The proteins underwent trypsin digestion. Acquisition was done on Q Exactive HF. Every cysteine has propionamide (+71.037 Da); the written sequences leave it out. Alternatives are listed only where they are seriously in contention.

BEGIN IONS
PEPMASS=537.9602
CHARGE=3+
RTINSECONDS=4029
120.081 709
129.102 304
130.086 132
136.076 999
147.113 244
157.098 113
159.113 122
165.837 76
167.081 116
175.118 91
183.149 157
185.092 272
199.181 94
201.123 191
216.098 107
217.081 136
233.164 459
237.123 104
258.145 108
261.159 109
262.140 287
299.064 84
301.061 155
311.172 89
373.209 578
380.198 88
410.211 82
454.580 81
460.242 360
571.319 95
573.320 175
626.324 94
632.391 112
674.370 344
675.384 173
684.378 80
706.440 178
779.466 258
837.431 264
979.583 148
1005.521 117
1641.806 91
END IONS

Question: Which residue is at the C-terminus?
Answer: Residue: lysine (K).

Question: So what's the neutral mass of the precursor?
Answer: 1610.859 Da, which is the difference m/z − 1.00728 multiplied by 3.

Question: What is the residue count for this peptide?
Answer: Length: 14 residues.

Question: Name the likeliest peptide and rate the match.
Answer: FLNTISVYTLSPEK 0.99

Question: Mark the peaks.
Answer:
immonium Y: 136.076
immonium F: 120.081
y3: 373.209
a2: 233.164
y4: 460.242
y6: 674.370
y1-H2O: 129.102
internal SP: 185.092
y7: 837.431
y1: 147.113
internal IS: 201.123
y5: 573.320
y1-NH3: 130.086
y9-H2O: 1005.521
internal SP-H2O: 167.081
internal SP-CO: 157.098
b2: 261.159
y2-H2O: 258.145
internal NT: 216.098
b5-H2O: 571.319
y7-H2O^2: 410.211

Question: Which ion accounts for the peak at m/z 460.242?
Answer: The annotation at m/z 460.242 is y4, which stands for the last 4 residues (SPEK), charge 1+.

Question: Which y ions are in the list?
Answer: y1, y3, y4, y5, y6 and y7.